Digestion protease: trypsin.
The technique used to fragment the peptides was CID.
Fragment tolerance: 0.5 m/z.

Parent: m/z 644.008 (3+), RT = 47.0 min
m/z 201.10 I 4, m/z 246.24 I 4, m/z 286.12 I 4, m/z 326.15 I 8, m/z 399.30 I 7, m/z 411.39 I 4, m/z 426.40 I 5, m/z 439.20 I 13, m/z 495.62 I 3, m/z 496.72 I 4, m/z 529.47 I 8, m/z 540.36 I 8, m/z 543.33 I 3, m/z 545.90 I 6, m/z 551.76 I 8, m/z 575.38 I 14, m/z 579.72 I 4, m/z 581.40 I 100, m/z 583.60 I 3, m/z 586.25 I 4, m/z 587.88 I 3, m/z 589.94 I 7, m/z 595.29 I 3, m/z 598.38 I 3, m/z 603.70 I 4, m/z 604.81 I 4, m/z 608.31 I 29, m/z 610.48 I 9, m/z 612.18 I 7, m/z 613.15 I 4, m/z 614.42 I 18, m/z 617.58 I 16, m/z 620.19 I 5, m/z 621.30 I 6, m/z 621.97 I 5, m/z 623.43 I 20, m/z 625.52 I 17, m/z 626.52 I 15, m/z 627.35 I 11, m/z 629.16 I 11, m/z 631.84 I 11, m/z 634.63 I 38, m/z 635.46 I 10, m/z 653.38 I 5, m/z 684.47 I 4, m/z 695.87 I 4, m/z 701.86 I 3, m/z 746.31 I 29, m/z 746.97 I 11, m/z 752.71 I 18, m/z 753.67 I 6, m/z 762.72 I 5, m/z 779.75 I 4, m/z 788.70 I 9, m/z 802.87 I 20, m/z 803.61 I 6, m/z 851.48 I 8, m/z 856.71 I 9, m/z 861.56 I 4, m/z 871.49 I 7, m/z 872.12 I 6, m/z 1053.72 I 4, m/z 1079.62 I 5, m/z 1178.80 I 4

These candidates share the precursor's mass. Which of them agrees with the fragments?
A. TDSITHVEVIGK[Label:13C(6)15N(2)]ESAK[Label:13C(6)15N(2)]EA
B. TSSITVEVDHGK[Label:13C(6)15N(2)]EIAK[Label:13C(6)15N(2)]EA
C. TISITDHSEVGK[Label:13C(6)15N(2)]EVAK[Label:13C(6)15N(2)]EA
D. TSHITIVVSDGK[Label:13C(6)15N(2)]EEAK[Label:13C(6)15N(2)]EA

D fits best. How many b and y ions does each candidate match? 4 for A, 8 for B, 5 for C and 20 for D.

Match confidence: 99%
Interpreted peaks:
684.47,y6
1079.62,y10
589.94,y11 2+
695.87,y13 2+
746.31,y14 2+
802.87,y15 2+
871.49,y16 2+
581.40,y16 3+
610.48,y17 3+
326.15,b3
439.20,b4
653.38,b6
851.48,b8
1053.72,b10
788.70,b15 2+
856.71,b16 2+
614.42,b17 3+
201.10,y2-H2O
752.71,b14 2+ or b7